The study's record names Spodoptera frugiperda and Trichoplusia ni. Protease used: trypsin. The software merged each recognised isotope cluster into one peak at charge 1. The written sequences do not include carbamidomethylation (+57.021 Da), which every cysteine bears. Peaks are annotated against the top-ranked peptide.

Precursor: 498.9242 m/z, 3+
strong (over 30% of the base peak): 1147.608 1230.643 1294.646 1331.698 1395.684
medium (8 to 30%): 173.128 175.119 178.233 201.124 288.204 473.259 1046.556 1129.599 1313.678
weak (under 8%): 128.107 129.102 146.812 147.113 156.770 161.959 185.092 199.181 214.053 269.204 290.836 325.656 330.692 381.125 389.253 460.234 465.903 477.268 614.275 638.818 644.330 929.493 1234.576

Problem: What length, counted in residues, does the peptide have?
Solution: 13 residues.

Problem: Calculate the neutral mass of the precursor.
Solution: Taking the proton mass 1.00728 off the m/z and then multiplying by 3 gives 1493.751 Da.

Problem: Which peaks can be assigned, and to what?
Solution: 175.12 y1 | 288.20 y2 | 389.25 y3 | 330.69 y5(2+) | 473.26 y8(2+) | 1046.56 y9 | 1147.61 y10 | 1294.65 y11 | 1395.68 y12 | 465.90 y12(3+) | 201.12 b2 | 1129.60 y10-H2O | 1230.64 y11-CH4SO | 638.82 y11-H2O(2+) | 1331.70 y12-CH4SO | 173.13 a2

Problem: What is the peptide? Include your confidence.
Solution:
1) VTM(+15.99)TTGLDRDTIR | 99%